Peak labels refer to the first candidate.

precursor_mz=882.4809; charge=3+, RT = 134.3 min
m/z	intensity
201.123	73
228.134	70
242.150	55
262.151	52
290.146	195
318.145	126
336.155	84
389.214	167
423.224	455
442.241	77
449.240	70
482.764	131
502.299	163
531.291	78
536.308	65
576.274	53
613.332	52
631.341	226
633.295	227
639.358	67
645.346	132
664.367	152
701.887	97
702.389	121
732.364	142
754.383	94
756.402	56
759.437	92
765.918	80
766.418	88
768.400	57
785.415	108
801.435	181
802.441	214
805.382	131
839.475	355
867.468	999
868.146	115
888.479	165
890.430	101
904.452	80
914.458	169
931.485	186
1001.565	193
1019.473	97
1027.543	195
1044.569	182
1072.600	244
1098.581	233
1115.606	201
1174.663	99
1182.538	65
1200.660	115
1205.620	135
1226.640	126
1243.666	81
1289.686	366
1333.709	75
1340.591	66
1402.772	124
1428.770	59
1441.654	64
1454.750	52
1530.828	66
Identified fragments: a2 at 201.123, internal LQ at 242.150, y2 at 290.146, y3 at 389.214, internal PPLD at 423.224, b4 at 442.241, b10++ at 482.764, y4 at 502.299, b11++ at 531.291, internal PPLDL at 536.308, y5-H2O at 613.332, y5 at 631.341, b13++ at 645.346, internal PPLDLQ at 664.367, b14++ at 701.887, b14++ isotope at 702.389, b8 at 754.383, b15++ at 765.918, b15++ isotope at 766.418, y6-NH3 at 785.415, b16++ at 801.435, y6 at 802.441, a9 at 839.475, b9 at 867.468, y7-NH3 at 914.458, y7 at 931.485, y8-NH3 at 1027.543, y8 at 1044.569, y9-NH3 at 1098.581, y9 at 1115.606, b12 at 1174.663, y10-NH3 at 1226.640, y10 at 1243.666, b13 at 1289.686, b14 at 1402.772, y12-NH3 at 1454.750, b15 at 1530.828
ID: VEGRPGASLPPLDLQALEK(+43.01)ELVDR (prob. 0.90)
Theoretical neutral mass: 2644.4184 Da
Organism: Homo sapiens
Residues whose order the peaks leave open: V1-R4, P5-S8, D23-R24

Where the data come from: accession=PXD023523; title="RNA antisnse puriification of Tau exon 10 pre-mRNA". Sample origin: Homo sapiens. Sample conditions: strain: SH-SY5Y; material: cells; genotype: stably expressing Tau minigene; treatment: GAPDH mRNA probe pull-down (control); extract: RNA antisense purification after UV crosslinking. Peptides were generated by digestion with trypsin. Acquired on Q Exactive HF with HCD.